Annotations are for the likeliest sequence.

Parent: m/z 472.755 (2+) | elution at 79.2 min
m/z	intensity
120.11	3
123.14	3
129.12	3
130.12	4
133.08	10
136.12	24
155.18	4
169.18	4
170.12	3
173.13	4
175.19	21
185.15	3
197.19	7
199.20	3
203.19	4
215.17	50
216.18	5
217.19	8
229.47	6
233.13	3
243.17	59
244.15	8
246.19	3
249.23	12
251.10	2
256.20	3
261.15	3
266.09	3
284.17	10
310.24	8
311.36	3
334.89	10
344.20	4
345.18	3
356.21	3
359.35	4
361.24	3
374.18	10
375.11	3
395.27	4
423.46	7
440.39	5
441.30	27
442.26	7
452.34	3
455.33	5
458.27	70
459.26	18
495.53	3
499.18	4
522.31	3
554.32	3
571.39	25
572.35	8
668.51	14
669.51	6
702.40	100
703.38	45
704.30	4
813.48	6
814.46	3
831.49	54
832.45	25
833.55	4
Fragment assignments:
* 175.19 = y1+
* 361.24 = y2+
* 458.27 = y3+
* 571.39 = y4+
* 702.40 = y5+
* 831.49 = y6+
* 243.17 = b2+
* 374.18 = b3+
* 344.20 = y2-NH3+
* 441.30 = y3-NH3+
* 554.32 = y4-NH3+
* 813.48 = y6-H2O+
* 356.21 = b3-H2O+
* 215.17 = a2+
* 375.11 = b3+ iso1
* 442.26 = y3-NH3+ iso1
* 459.26 = y3+ iso1
* 572.35 = y4+ iso1
* 703.38 = y5+ iso1
* 832.45 = y6+ iso1
Candidate: IEMIPWR
Match probability: 99%
Close rivals: none
PTMs: none | Monoisotopic mass: 943.4950 Da | Share of listed intensity explained: 69% | Observed mass: 943.495 Da | Cleavage: one end was not made by the enzyme | Order not shown by the fragments: none

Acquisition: The protease used was trypsin. Setup: Orbitrap Fusion, HCD. Fragment masses are of low resolution, good to about 0.5 m/z.